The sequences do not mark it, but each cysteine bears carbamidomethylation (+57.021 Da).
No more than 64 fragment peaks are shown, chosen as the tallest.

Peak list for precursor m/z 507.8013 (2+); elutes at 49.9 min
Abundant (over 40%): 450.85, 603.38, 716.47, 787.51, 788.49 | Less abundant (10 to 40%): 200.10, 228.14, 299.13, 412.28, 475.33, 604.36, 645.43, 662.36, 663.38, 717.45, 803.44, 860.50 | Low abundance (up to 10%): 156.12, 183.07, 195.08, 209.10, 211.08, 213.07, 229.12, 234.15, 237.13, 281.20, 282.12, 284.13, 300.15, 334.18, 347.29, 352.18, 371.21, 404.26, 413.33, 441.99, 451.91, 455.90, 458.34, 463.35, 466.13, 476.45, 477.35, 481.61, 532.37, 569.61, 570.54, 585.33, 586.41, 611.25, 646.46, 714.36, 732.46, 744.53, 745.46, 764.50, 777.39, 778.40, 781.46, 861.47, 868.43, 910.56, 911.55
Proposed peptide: NLAIQAGISK
Confidence: confident, 99%
Mods: none
Molecular formula: C44H79N13O14
Calculated mass: 1013.5869 Da
Precursor error: +1.1 ppm
Intensity explained: 66%
Backbone bonds with an ion: 9 of 9
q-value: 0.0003
Protein: Chromosome partition protein Smc (p115, Q5ZZM9)
Organism: Mesomycoplasma hyopneumoniae
Measured neutral mass: 1013.588 Da
Matched peaks:
787.51	y8
716.47	y7
450.85	y9++
788.49	y8 iso1
603.38	y6
228.14	b2
299.13	b3
200.10	a2
717.45	y7 iso1
412.28	b4
475.33	y5
604.36	y6 iso1
211.08	b2-NH3
404.26	y4
458.34	y5-NH3
234.15	y2
586.41	y6-NH3
781.46	b8
868.43	b9
585.33	y6-H2O
282.12	b3-NH3
347.29	y3
281.20	b3-H2O
413.33	b4 iso1
764.50	b8-NH3

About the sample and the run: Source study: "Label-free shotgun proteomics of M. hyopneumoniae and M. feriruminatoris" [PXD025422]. Species listed for the study: Mesomycoplasma hyopneumoniae 232 and Mycoplasma feriruminatoris. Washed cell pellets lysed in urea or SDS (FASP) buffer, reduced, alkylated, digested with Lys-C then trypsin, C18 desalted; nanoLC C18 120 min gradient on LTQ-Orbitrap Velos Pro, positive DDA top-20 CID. Sample details: strain: 232; material: cells; medium: Hayflick medium without glucose with 0.5% sodium pyruvate; time: 48 h growth. For digestion, trypsin was used. The fragmentation method was CID, and the measurements were made on LTQ Orbitrap Velos. Low-resolution MS/MS; allow 0.5 m/z on fragment masses.